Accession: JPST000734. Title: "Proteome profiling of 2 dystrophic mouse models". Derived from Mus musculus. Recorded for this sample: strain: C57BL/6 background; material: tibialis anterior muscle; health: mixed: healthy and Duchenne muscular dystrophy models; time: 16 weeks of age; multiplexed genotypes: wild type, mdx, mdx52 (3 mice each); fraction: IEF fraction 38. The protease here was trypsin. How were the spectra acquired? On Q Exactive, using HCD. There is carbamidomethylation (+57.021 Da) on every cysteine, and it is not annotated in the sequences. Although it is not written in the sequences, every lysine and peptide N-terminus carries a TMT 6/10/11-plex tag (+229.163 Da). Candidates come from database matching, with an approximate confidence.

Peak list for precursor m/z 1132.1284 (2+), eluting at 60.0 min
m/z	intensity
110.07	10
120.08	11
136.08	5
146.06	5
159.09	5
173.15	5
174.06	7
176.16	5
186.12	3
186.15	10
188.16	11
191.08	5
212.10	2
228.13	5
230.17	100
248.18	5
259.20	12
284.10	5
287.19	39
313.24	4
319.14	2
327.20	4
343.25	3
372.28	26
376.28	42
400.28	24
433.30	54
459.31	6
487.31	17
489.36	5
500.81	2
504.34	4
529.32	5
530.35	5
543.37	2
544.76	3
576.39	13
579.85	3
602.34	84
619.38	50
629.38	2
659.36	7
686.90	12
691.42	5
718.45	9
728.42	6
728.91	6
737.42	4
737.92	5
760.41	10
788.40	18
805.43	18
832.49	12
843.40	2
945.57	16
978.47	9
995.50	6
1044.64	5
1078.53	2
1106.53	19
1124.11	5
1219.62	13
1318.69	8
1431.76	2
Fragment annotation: 376.28 (y1 +K), 433.30 (y2 +G), 619.38 (y3 +W), 718.45 (y4 +V), 832.49 (y5 +N), 945.57 (y6 +L), 1044.64 (y7 +V), 287.19 (b1 +G), 400.28 (b2 +L), 487.31 (b3 +S), 602.34 (b4 +D), 659.36 (b5 +G), 788.40 (b6 +E), 978.47 (b7 +W(+3.99)), 1106.53 (b8 +Q), 1219.62 (b9 +L), 1318.69 (b10 +V), 1431.76 (b11 +L), 259.20 (a1), 372.28 (a2), 459.31 (a3), 760.41 (a6), 1078.53 (a8), 228.13 (LN internal), 319.14 (W(+3.99)Q internal), 327.20 (VLN internal), 159.09 (immonium W), 230.17 (whole tag)
Suggested sequence: GLSDGEW(+3.99)QLVLNVWGK
How sure: 0.90
Modifications: oxidation to kynurenine on W7; Molecular formula: C98[13C]8H165N23[15N]2O29; Bond coverage: 15 of 15; Protein's organism: Mus musculus; Measured neutral mass: 2262.242 Da; Order taken from the database: none